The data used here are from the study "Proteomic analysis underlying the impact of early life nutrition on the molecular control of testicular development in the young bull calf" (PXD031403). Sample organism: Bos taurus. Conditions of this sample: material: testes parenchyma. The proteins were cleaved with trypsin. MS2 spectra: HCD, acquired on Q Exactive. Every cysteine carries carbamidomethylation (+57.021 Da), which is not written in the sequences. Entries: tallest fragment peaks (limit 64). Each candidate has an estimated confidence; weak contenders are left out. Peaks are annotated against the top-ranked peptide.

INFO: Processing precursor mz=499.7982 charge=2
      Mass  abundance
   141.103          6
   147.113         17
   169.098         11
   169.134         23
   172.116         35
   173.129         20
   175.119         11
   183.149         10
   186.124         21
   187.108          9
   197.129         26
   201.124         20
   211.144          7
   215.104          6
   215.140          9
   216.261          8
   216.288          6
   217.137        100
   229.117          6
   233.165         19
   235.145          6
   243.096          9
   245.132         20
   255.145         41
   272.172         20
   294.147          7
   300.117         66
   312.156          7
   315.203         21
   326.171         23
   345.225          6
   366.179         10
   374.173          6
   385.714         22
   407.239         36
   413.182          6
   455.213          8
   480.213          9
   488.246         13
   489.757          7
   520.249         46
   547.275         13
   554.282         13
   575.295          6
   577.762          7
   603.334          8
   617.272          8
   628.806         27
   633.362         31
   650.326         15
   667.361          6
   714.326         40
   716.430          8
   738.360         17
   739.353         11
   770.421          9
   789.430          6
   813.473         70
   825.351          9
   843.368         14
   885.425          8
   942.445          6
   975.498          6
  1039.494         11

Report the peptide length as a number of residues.
The peptide is 9 residues long.

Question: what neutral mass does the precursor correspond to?
997.582 Da [(m/z − 1.00728) × 2].

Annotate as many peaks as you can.
147.113  y(1)
603.334  y(5)
813.473  y(7)
407.239  y(7)^2
186.124  b(2)
169.098  b(2)-NH3
312.156  b(6)-NH3^2

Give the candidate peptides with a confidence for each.
GKPLDEVLK, probability 0.98
Probably co-isolated: MIVDPVEPHGEM(+15.99)K, charge 3, m/z 499.91; its peaks: b(2) 245.132, y(2) 294.147, y(4) 480.213, y(5) 617.272, y(6) 714.326, y(7) 843.368, y(9) 1039.494